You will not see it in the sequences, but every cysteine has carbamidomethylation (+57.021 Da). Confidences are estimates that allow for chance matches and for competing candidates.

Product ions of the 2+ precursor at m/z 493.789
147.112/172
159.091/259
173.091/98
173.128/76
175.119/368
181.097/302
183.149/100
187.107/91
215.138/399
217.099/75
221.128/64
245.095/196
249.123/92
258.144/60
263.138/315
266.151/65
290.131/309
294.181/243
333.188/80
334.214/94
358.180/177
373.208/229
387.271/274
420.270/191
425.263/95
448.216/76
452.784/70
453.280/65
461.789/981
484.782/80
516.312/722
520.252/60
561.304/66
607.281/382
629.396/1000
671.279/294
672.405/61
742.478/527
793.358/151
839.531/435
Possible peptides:
- M[Oxidation]PLIEVIR, firm
Modifications: oxidation on M1
Chemical formula: C44H79N11O12S
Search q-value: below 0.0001
Source protein: enoyl-CoA hydratase (B9G79_09875, A0A1Z3N8R3)
Taxon: Bdellovibrio bacteriovorus
Neutral mass: 985.563 Da
Order not shown by the fragments: V6-I7
Ions assigned: y5 at 629.396; parent-CH4SO²⁺ at 461.789; y4 at 516.312; y6 at 742.478; y7 at 839.531; y1 at 175.119; b2-CH4SO at 181.097; y3 at 387.271; b3-CH4SO at 294.181; b2 at 245.095; y7²⁺ at 420.270; b3 at 358.180; parent-H2O²⁺ at 484.782; a2 at 217.099

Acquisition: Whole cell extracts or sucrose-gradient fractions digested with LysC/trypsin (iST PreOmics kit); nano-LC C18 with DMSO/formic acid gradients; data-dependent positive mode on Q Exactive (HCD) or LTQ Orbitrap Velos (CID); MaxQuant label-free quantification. Recorded for this sample: organism: Bdellovibrio bacteriovorus; material: cells; extract: whole cell extract; method: Q Exactive, HCD, 120 min gradient. The enzyme used for digestion was trypsin. Peptides were fragmented with HCD.